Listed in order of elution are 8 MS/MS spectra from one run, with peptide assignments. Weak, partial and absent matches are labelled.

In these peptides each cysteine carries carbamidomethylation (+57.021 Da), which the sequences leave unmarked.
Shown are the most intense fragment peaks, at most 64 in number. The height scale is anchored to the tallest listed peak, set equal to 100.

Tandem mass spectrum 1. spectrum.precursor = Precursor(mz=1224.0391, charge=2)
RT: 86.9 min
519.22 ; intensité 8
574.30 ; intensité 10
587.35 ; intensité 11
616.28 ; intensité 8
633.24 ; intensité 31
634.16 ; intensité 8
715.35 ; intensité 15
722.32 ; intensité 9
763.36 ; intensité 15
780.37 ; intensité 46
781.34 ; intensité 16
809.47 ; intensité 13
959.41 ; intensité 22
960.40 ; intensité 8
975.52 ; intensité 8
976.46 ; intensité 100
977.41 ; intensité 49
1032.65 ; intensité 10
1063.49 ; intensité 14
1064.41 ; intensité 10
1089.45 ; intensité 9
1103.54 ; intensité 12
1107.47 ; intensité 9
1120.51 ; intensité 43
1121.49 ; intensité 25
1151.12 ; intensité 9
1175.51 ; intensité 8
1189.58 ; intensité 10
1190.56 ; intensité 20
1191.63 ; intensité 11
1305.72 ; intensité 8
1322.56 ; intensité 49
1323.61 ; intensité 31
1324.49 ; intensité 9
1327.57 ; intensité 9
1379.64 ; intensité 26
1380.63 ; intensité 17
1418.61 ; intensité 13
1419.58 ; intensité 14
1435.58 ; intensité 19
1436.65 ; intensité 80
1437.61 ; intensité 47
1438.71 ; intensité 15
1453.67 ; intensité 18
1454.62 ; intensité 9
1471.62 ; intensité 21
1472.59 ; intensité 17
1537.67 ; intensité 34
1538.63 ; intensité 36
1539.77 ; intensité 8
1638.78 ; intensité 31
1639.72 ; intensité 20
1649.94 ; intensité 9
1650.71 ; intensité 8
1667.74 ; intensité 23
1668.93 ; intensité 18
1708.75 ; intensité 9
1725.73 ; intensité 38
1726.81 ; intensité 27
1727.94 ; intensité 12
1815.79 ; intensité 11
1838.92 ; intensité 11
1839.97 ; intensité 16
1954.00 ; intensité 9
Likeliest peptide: AMQYDLSTTGGN(deam)SGSPVFNEKNE (prob. 0.95)
Precursor mass error: +1.7 ppm; Matched intensity: 83%; Neutral mass: 2446.064 Da; Order not fixed by the main ion series: A1-Y4, N12-S13, P16-V17, E20-E23
Peak assignments: 519.22 is y4, 633.24 is y5, 780.37 is y6, 976.46 is y8, 1063.49 is y9, 1120.51 is y10, 1322.56 is y12, 1379.64 is y13, 1436.65 is y14, 1537.67 is y15, 1638.78 is y16, 1725.73 is y17, 1838.92 is y18, 1954.00 is y19, 722.32 is b6, 809.47 is b7, 1327.57 is b13, 1471.62 is b15, 1667.74 is b17, 616.28 is y5-NH3, 763.36 is y6-NH3, 959.41 is y8-NH3, 1103.54 is y10-NH3, 1189.58 is y11-H2O, 1190.56 is y11-NH3, 1418.61 is y14-H2O, 1419.58 is y14-NH3, 1708.75 is y17-NH3, 1107.47 is b11-H2O, 1453.67 is b15-H2O, 634.16 is y5 isotope, 960.40 is y8-NH3 isotope, 977.41 is y8 isotope, 1064.41 is y9 isotope, 1121.49 is y10 isotope, 1191.63 is y11-NH3 isotope, 1323.61 is y12 isotope, 1380.63 is y13 isotope, 1437.61 is y14 isotope, 1472.59 is b15 isotope, 1538.63 is y15 isotope, 1639.72 is y16 isotope, 1668.93 is b17 isotope, 1726.81 is y17 isotope

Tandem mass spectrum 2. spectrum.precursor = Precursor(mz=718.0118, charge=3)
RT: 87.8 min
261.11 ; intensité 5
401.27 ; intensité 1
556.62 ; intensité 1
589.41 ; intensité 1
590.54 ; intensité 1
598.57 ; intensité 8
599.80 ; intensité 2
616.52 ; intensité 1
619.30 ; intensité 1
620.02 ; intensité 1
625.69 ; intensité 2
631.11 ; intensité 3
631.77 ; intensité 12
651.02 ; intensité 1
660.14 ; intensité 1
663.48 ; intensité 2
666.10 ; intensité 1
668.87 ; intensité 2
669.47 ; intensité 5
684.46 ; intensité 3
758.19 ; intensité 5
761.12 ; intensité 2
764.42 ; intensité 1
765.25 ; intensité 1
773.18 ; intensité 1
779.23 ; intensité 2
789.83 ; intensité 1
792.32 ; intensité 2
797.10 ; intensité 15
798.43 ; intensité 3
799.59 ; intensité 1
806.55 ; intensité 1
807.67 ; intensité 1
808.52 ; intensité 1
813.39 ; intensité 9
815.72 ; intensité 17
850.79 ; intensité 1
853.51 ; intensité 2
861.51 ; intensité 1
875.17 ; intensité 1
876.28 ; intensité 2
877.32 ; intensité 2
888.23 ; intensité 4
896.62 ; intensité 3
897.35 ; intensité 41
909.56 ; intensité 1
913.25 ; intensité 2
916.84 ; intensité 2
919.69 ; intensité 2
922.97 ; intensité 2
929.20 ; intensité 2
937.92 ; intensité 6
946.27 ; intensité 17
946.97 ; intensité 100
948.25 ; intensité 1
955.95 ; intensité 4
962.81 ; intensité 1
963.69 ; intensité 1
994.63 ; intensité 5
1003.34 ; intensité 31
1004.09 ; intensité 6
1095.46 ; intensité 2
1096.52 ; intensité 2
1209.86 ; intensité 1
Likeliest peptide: ERDPADIKWSTSGADYVIE (prob. 0.99)
Precursor mass error: +0.7 ppm; Matched intensity: 40%; Neutral mass: 2151.014 Da; Order not fixed by the main ion series: E1-D6, K8-A14
Peak assignments: 261.11 is y2, 684.46 is b6, 797.10 is b7, 758.19 is b14(2+), 815.72 is b15(2+), 897.35 is b16(2+), 946.27 is b17(2+), 631.77 is b17(3+), 1003.34 is b18(2+)

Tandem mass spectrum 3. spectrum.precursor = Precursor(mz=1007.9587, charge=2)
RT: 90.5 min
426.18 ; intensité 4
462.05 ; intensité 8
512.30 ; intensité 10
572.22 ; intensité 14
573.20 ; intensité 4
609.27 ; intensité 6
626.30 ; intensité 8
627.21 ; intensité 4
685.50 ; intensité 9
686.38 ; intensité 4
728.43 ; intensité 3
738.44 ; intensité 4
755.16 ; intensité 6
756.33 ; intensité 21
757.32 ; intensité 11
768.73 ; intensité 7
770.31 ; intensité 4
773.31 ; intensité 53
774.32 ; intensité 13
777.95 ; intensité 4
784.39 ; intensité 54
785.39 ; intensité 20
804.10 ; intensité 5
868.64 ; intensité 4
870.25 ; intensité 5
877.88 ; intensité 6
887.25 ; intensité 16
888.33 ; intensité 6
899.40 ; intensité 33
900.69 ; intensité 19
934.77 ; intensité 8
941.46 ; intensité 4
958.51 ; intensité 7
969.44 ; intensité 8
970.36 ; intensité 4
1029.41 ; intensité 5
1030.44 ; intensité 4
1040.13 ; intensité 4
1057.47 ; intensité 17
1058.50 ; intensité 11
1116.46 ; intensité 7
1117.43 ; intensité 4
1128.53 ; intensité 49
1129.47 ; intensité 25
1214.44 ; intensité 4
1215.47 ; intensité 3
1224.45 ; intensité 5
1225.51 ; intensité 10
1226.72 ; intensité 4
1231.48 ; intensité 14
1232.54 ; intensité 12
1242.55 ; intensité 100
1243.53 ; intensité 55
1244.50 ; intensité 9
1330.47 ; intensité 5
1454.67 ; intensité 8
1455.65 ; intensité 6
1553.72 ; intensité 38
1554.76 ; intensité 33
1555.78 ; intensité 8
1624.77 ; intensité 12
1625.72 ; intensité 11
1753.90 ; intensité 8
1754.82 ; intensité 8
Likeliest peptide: RGWGDLVN(deam)SAANPDVAENE (prob. 0.99)
Precursor mass error: +0.0 ppm; Matched intensity: 83%; Neutral mass: 2013.903 Da; Order not fixed by the main ion series: R1-D5, P13-D14, N18-E19
Peak assignments: 462.05 is y4, 773.31 is y7, 887.25 is y8, 1029.41 is y10, 1116.46 is y11, 1231.48 is y12, 1330.47 is y13, 572.22 is b5, 685.50 is b6, 784.39 is b7, 899.40 is b8, 1057.47 is b10, 1128.53 is b11, 1242.55 is b12, 1454.67 is b14, 1553.72 is b15, 1624.77 is b16, 1753.90 is b17, 870.25 is y8-NH3, 941.46 is y9-NH3, 1214.44 is y12-NH3, 969.44 is b9-NH3, 1224.45 is b12-H2O, 1225.51 is b12-NH3, 756.33 is a7 or y7-NH3, 573.20 is b5 isotope, 686.38 is b6 isotope, 774.32 is y7 isotope, 785.39 is b7 isotope, 888.33 is y8 isotope, 970.36 is b9-NH3 isotope, 1030.44 is y10 isotope, 1058.50 is b10 isotope, 1117.43 is y11 isotope, 1129.47 is b11 isotope, 1215.47 is y12-NH3 isotope, 1232.54 is y12 isotope, 1243.53 is b12 isotope, 1455.65 is b14 isotope, 1554.76 is b15 isotope, 1625.72 is b16 isotope, 1754.82 is b17 isotope

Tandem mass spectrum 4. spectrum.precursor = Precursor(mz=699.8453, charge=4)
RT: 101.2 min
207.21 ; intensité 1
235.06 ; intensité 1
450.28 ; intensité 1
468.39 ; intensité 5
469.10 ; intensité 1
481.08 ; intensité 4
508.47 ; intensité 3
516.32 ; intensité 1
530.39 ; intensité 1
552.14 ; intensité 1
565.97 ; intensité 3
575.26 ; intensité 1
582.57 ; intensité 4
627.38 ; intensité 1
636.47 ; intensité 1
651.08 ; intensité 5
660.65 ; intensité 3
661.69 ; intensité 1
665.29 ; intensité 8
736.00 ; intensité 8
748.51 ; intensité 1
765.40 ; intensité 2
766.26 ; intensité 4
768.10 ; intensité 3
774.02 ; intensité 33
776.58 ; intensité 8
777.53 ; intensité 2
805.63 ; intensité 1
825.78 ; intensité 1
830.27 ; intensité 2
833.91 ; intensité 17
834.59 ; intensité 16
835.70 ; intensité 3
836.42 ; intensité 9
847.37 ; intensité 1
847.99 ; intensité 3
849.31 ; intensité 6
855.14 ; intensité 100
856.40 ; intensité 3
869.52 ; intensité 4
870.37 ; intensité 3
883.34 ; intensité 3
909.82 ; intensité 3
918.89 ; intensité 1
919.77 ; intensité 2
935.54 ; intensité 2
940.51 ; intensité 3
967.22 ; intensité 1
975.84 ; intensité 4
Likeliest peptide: AYGWNIVRVAN(deam)GDTDLDGIEKGFRE (prob. 0.80)
Neutral mass: 2795.352 Da
Peak assignments: 765.40 is y6, 935.54 is y8, 468.39 is y8(2+), 776.58 is y14(2+), 833.91 is y15(2+), 869.52 is y16(2+), 774.02 is y21(3+), 855.14 is y23(3+), 565.97 is b10(2+)

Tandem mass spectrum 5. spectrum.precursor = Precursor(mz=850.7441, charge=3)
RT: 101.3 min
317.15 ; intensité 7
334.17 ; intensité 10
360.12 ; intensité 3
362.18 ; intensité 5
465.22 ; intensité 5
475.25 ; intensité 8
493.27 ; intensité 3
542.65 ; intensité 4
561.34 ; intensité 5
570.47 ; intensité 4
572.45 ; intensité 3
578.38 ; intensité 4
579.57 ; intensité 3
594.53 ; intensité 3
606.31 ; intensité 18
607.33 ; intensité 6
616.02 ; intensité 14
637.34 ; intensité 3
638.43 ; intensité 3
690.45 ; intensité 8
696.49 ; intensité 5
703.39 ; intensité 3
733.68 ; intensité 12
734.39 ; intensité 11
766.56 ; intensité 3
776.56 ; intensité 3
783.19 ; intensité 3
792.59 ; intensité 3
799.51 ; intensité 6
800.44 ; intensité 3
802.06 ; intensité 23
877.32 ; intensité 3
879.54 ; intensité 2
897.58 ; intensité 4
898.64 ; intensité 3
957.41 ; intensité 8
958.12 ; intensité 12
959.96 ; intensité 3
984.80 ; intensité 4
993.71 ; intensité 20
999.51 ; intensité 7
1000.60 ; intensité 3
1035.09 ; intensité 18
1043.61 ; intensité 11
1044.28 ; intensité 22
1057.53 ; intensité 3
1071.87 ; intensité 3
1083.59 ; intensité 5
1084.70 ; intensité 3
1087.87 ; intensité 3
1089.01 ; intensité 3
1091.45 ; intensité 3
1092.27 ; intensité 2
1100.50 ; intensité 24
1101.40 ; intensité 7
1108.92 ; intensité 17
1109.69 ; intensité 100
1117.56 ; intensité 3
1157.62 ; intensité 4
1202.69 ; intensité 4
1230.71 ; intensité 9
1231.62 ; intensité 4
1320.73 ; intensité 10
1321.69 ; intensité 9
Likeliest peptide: TQVN(deam)QNITVTGYPGDKPVATMWE (prob. 0.45) or TQ(deam)VNQNITVTGYPGDKPVATMWE (prob. 0.15) or TQVNQ(deam)NITVTGYPGDKPVATMWE (prob. 0.15) or TQVNQN(deam)ITVTGYPGDKPVATMWE (prob. 0.15)
Same sequence; the site is what is uncertain.
Neutral mass: 2549.210 Da
Peak assignments (top candidate): 334.17 is y2, 465.22 is y3, 637.34 is y5, 1230.71 is y11, 616.02 is y11(2+), 776.56 is y14(2+), 572.45 is b5, 799.51 is b7, 999.51 is b9, 1157.62 is b11, 1320.73 is b12, 957.41 is b18(2+), 1043.61 is b20(2+), 1108.92 is b21(2+), 1083.59 is b10-NH3, 800.44 is b7 isotope, 1000.60 is b9 isotope, 1084.70 is b10-NH3 isotope, 1231.62 is y11 isotope, 1321.69 is b12 isotope

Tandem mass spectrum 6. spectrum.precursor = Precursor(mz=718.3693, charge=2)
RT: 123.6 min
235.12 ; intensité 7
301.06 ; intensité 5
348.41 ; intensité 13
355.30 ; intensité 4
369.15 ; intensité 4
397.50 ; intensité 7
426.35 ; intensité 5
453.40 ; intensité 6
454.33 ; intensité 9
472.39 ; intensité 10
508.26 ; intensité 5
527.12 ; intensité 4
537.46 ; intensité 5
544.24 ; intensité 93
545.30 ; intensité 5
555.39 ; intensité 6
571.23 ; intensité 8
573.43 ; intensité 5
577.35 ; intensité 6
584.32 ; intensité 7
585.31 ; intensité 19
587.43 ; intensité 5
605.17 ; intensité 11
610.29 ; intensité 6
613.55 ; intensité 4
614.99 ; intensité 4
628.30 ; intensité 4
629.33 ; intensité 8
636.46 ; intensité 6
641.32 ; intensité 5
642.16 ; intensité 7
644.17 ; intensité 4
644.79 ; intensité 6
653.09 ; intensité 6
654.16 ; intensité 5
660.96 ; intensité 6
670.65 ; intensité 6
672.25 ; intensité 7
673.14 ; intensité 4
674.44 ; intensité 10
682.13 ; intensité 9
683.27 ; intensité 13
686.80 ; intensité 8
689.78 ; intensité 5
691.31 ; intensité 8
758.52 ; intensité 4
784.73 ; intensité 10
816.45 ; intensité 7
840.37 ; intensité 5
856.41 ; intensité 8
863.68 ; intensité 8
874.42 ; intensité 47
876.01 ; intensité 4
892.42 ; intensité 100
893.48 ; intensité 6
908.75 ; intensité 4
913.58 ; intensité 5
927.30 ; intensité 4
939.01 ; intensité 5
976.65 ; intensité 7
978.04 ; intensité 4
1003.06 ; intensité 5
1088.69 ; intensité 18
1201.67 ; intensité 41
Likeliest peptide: TGLTSIDGFPVISE (prob. 0.90)
Precursor mass error: -0.1 ppm; Matched intensity: 54%; Neutral mass: 1434.724 Da; Order not fixed by the main ion series: T1-S5, D7-G8, P10-V11, S13-E14
Peak assignments: 235.12 is y2, 348.41 is y3, 544.24 is y5, 691.31 is y6, 976.65 is y9, 573.43 is b6, 892.42 is b9, 1088.69 is b11, 1201.67 is b12, 674.44 is y6-NH3, 355.30 is b4-H2O, 555.39 is b6-H2O, 874.42 is b9-H2O, 893.48 is b9 isotope

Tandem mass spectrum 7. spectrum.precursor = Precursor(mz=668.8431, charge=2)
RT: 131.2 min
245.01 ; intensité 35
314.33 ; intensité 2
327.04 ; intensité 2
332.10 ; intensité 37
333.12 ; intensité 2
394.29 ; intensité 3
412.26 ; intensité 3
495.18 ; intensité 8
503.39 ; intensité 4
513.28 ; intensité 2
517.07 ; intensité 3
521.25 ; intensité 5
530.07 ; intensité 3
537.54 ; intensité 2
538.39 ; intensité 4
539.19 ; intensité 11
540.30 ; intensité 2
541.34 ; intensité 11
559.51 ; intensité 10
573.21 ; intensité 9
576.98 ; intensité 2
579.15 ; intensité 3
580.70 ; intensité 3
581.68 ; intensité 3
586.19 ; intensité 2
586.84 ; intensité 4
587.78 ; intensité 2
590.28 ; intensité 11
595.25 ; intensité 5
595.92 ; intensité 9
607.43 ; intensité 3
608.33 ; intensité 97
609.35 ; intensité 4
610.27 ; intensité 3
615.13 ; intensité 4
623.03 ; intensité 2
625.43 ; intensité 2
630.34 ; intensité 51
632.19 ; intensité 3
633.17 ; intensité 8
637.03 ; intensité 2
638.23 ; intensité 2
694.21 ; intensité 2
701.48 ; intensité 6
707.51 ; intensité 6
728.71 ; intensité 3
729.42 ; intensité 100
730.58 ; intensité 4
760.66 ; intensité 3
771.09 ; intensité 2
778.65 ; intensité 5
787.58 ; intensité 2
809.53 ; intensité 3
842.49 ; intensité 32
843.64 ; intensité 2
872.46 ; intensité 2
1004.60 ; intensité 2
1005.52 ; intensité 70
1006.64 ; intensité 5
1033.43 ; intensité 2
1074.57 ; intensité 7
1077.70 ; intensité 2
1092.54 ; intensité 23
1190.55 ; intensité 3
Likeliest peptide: (+26)-IGQSFAVLYSPE (prob. 0.85)
Precursor mass error: +0.4 ppm; Matched intensity: 76%; Neutral mass: 1335.672 Da; Order not fixed by the main ion series: I1-S4, F5-A6, P11-E12
Peak assignments: 245.01 is y2, 332.10 is y3, 495.18 is y4, 608.33 is y5, 707.51 is y6, 412.26 is b4, 630.34 is b6, 729.42 is b7, 842.49 is b8, 1005.52 is b9, 1092.54 is b10, 590.28 is y5-H2O, 394.29 is b4-H2O, 541.34 is b5-H2O, 1074.57 is b10-H2O, 609.35 is y5 isotope, 730.58 is b7 isotope, 843.64 is b8 isotope, 1006.64 is b9 isotope

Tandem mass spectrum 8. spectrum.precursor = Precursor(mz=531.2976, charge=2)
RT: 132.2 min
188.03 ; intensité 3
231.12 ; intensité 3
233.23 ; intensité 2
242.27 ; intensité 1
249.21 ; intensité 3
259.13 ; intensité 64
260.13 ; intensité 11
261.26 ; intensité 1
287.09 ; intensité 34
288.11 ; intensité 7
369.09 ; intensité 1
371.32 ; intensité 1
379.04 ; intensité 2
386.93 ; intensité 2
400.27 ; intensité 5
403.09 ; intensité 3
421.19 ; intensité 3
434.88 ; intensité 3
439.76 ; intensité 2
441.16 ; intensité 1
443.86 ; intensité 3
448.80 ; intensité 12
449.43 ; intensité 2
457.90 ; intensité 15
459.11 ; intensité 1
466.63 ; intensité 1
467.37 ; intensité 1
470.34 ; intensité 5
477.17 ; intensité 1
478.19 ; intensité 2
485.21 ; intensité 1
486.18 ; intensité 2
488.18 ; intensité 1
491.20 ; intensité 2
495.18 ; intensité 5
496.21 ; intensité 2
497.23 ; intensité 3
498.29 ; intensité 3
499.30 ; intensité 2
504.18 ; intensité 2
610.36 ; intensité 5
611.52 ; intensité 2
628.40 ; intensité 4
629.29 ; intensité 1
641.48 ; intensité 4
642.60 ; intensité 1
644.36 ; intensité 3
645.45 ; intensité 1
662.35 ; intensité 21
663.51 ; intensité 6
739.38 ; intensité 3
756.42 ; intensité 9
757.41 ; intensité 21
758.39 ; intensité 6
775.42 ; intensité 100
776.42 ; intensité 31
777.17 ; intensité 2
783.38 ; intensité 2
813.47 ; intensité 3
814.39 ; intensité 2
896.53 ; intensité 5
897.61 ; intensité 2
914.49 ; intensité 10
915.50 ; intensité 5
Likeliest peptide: (+26)-FLLKLDGTE (prob. 0.80)
Neutral mass: 1060.581 Da
Peak assignments: 249.21 is y2, 421.19 is y4, 662.35 is y6, 775.42 is y7, 287.09 is b2, 400.27 is b3, 641.48 is b5, 756.42 is b6, 813.47 is b7, 914.49 is b8, 457.90 is b8(2+), 231.12 is y2-H2O, 403.09 is y4-H2O, 644.36 is y6-H2O, 757.41 is y7-H2O, 739.38 is b6-NH3, 896.53 is b8-H2O, 448.80 is b8-H2O(2+), 259.13 is a2, 642.60 is b5 isotope, 645.45 is y6-H2O isotope, 663.51 is y6 isotope, 776.42 is y7 isotope, 814.39 is b7 isotope, 915.50 is b8 isotope

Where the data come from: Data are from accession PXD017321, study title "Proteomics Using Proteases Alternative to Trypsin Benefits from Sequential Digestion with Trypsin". The sample derives from Schizosaccharomyces pombe OY26. Sample details: strain: oy26; material: whole cell lysate; extract: in-gel digest with GluC. The sample was digested using Glu-C. The measurements used LTQ Orbitrap Elite as the mass spectrometer and CID for fragmentation. Fragments were measured at unit resolution, so match them within 0.5 m/z.